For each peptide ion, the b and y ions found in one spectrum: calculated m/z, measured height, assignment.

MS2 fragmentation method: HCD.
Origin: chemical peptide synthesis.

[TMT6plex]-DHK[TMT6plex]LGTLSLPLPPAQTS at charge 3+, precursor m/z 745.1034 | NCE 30
mz 106.050 intens 10 [y1]
mz 207.098 intens 60 [y2]
mz 335.156 intens 20 [y3]
mz 345.197 intens 40 [b1]
mz 503.246 intens 50 [y5]
mz 555.837 intens 30 [b6²⁺]
mz 600.299 intens 440 [y6]
mz 612.379 intens 50 [b7²⁺]
mz 655.895 intens 160 [b8²⁺]
mz 712.437 intens 519 [b9²⁺]
mz 760.964 intens 260 [b10²⁺]
mz 810.436 intens 10 [y8]
mz 817.506 intens 999 [b11²⁺]
mz 866.032 intens 20 [b12²⁺]
mz 950.077 intens 40 [b14²⁺]
mz 1014.106 intens 30 [b15²⁺]
mz 1423.867 intens 20 [b9]
mz 1634.004 intens 10 [b11]

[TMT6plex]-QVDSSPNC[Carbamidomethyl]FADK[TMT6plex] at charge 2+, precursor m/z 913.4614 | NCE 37
mz 358.229 intens 729 [b1]
mz 376.276 intens 999 [y1]
mz 457.297 intens 240 [b2]
mz 491.303 intens 220 [y2]
mz 540.771 intens 10 [y7²⁺]
mz 562.340 intens 220 [y3]
mz 572.324 intens 839 [b3]
mz 659.356 intens 280 [b4]
mz 709.408 intens 140 [y4]
mz 746.388 intens 350 [b5]
mz 843.441 intens 10 [b6]
mz 869.439 intens 110 [y5]
mz 957.484 intens 80 [b7]
mz 983.482 intens 50 [y6]
mz 1080.535 intens 340 [y7]
mz 1117.515 intens 50 [b8]
mz 1167.567 intens 80 [y8]
mz 1254.599 intens 180 [y9]
mz 1264.583 intens 40 [b9]
mz 1335.620 intens 30 [b10]
mz 1369.625 intens 80 [y10]
mz 1450.647 intens 110 [b11]
mz 1468.694 intens 80 [y11]

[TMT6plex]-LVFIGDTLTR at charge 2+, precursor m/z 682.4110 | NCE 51
mz 175.119 intens 749 [y1]
mz 276.167 intens 120 [y2]
mz 343.254 intens 999 [b1]
mz 389.251 intens 70 [y3]
mz 442.323 intens 759 [b2]
mz 490.298 intens 380 [y4]
mz 589.391 intens 539 [b3]
mz 605.325 intens 20 [y5]
mz 662.347 intens 30 [y6]
mz 702.475 intens 60 [b4]
mz 759.497 intens 40 [b5]
mz 775.431 intens 20 [y7]
mz 874.524 intens 130 [b6]
mz 922.499 intens 20 [y8]
mz 1021.568 intens 10 [y9]

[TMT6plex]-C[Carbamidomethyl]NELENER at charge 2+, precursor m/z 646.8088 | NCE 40
mz 175.119 intens 869 [y1]
mz 304.162 intens 200 [y2]
mz 390.201 intens 280 [b1]
mz 418.204 intens 340 [y3]
mz 504.244 intens 340 [b2]
mz 547.247 intens 90 [y4]
mz 633.286 intens 999 [b3]
mz 660.331 intens 280 [y5]
mz 746.370 intens 430 [b4]
mz 789.374 intens 80 [y6]
mz 875.413 intens 370 [b5]
mz 903.417 intens 170 [y7]
mz 989.456 intens 170 [b6]

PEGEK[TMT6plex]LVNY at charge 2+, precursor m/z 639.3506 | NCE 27
mz 182.081 intens 160 [y1]
mz 227.103 intens 340 [b2]
mz 284.124 intens 110 [b3]
mz 296.124 intens 280 [y2]
mz 385.716 intens 390 [b5²⁺]
mz 395.193 intens 40 [y3]
mz 413.167 intens 130 [b4]
mz 442.258 intens 999 [b6²⁺]
mz 491.792 intens 629 [b7²⁺]
mz 526.303 intens 80 [y7²⁺]
mz 548.814 intens 549 [b8²⁺]
mz 770.425 intens 290 [b5]
mz 865.534 intens 190 [y5]
mz 883.509 intens 320 [b6]
mz 982.577 intens 450 [b7]
mz 994.577 intens 110 [y6]
mz 1051.599 intens 549 [y7]
mz 1180.641 intens 190 [y8]

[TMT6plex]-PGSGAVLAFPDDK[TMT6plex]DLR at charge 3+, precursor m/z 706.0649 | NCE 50
mz 175.119 intens 609 [y1]
mz 288.203 intens 999 [y2]
mz 384.244 intens 80 [b2]
mz 403.230 intens 30 [y3]
mz 471.276 intens 130 [b3]
mz 528.298 intens 430 [b4]
mz 599.335 intens 919 [b5]
mz 698.403 intens 490 [b6]
mz 760.488 intens 80 [y4]
mz 811.488 intens 150 [b7]
mz 875.515 intens 60 [y5]
mz 882.525 intens 50 [b8]
mz 1087.594 intens 40 [y7]
mz 1305.700 intens 10 [y9]
mz 1418.784 intens 10 [y10]

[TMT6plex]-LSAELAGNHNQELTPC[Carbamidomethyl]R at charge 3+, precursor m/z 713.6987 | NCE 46
mz 175.119 intens 440 [y1]
mz 335.150 intens 120 [y2]
mz 343.254 intens 400 [b1]
mz 430.286 intens 390 [b2]
mz 432.202 intens 410 [y3]
mz 501.323 intens 390 [b3]
mz 533.250 intens 130 [y4]
mz 561.809 intens 30 [b9²⁺]
mz 618.830 intens 40 [b10²⁺]
mz 630.366 intens 999 [b4]
mz 646.334 intens 140 [y5]
mz 682.860 intens 10 [b11²⁺]
mz 743.450 intens 320 [b5]
mz 775.377 intens 70 [y6]
mz 814.487 intens 170 [b6]
mz 871.509 intens 120 [b7]
mz 903.435 intens 70 [y7]
mz 985.552 intens 110 [b8]
mz 1017.478 intens 80 [y8]

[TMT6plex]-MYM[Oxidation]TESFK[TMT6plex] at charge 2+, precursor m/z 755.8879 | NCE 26
mz 361.211 intens 999 [b1]
mz 376.276 intens 699 [y1]
mz 523.344 intens 290 [y2]
mz 524.274 intens 609 [b2]
mz 610.376 intens 919 [y3]
mz 671.309 intens 310 [b3]
mz 739.419 intens 490 [y4]
mz 772.357 intens 170 [b4]
mz 840.466 intens 549 [y5]
mz 901.400 intens 569 [b5]
mz 987.502 intens 320 [y6]
mz 988.432 intens 180 [b6]
mz 1135.500 intens 210 [b7]
mz 1150.565 intens 699 [y7]

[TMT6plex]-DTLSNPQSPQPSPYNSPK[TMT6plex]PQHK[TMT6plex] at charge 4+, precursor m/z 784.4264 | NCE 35
mz 345.197 intens 90 [b1]
mz 376.276 intens 370 [y1]
mz 446.245 intens 190 [b2]
mz 513.335 intens 140 [y2]
mz 551.987 intens 140 [y10³⁺]
mz 559.329 intens 210 [b3]
mz 580.998 intens 40 [y11³⁺]
mz 596.882 intens 240 [y6²⁺]
mz 613.349 intens 80 [y12³⁺]
mz 640.398 intens 110 [y7²⁺]
mz 646.361 intens 310 [b4]
mz 688.386 intens 40 [y14³⁺]
mz 697.419 intens 150 [y8²⁺]
mz 738.446 intens 410 [y4]
mz 760.404 intens 999 [b5]
mz 778.951 intens 40 [y9²⁺]
mz 827.477 intens 549 [y10²⁺]
mz 857.457 intens 50 [b6]
mz 870.994 intens 120 [y11²⁺]
mz 919.520 intens 729 [y12²⁺]
mz 985.515 intens 190 [b7]
mz 1032.076 intens 90 [y14²⁺]
mz 1072.547 intens 180 [b8]
mz 1075.592 intens 80 [y15²⁺]
mz 1279.789 intens 80 [y7]
mz 1297.659 intens 50 [b10]

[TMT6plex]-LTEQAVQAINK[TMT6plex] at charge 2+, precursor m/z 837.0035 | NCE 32
mz 343.254 intens 729 [b1]
mz 376.276 intens 539 [y1]
mz 444.302 intens 340 [b2]
mz 490.319 intens 949 [y2]
mz 573.345 intens 629 [b3]
mz 603.403 intens 529 [y3]
mz 674.440 intens 659 [y4]
mz 701.403 intens 709 [b4]
mz 772.440 intens 999 [b5]
mz 802.498 intens 769 [y5]
mz 871.509 intens 789 [b6]
mz 901.567 intens 450 [y6]
mz 972.604 intens 450 [y7]
mz 999.567 intens 679 [b7]
mz 1070.604 intens 579 [b8]
mz 1100.662 intens 290 [y8]
mz 1183.688 intens 390 [b9]
mz 1229.705 intens 220 [y9]
mz 1297.731 intens 170 [b10]
mz 1330.753 intens 460 [y10]

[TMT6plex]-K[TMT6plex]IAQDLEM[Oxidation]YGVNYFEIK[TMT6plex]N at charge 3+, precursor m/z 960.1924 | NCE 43
mz 294.218 intens 70 [b1²⁺]
mz 350.760 intens 60 [b2²⁺]
mz 386.278 intens 100 [b3²⁺]
mz 450.308 intens 90 [b4²⁺]
mz 490.319 intens 190 [y2]
mz 507.821 intens 999 [b5²⁺]
mz 564.363 intens 180 [b6²⁺]
mz 587.428 intens 130 [b1]
mz 603.403 intens 90 [y3]
mz 628.884 intens 340 [b7²⁺]
mz 700.512 intens 50 [b2]
mz 702.402 intens 50 [b8²⁺]
mz 732.445 intens 50 [y4]
mz 771.549 intens 40 [b3]
mz 812.444 intens 10 [b10²⁺]
mz 879.514 intens 40 [y5]
mz 899.608 intens 20 [b4]
mz 1014.635 intens 110 [b5]
mz 1042.577 intens 20 [y6]
mz 1127.719 intens 30 [b6]
mz 1156.620 intens 20 [y7]
mz 1256.761 intens 40 [b7]

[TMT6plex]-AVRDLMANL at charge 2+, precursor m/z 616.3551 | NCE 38
mz 132.102 intens 120 [y1]
mz 246.145 intens 260 [y2]
mz 301.207 intens 220 [b1]
mz 317.182 intens 70 [y3]
mz 336.206 intens 999 [b4²⁺]
mz 392.748 intens 230 [b5²⁺]
mz 400.276 intens 100 [b2]
mz 458.268 intens 360 [b6²⁺]
mz 493.786 intens 430 [b7²⁺]
mz 550.808 intens 799 [b8²⁺]
mz 784.488 intens 90 [b5]
mz 832.435 intens 80 [y7]
mz 915.528 intens 170 [b6]
mz 986.565 intens 160 [b7]

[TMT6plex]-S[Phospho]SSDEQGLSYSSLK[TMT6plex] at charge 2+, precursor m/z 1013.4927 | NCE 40
mz 376.276 intens 999 [y1]
mz 397.169 intens 150 [b1]
mz 489.360 intens 300 [y2]
mz 576.392 intens 310 [y3]
mz 663.424 intens 370 [y4]
mz 686.260 intens 100 [b4]
mz 815.302 intens 30 [b5]
mz 826.487 intens 160 [y5]
mz 913.519 intens 240 [y6]
mz 943.361 intens 20 [b6]
mz 1000.382 intens 30 [b7]
mz 1026.603 intens 50 [y7]
mz 1083.625 intens 110 [y8]
mz 1211.683 intens 30 [y9]
mz 1340.726 intens 50 [y10]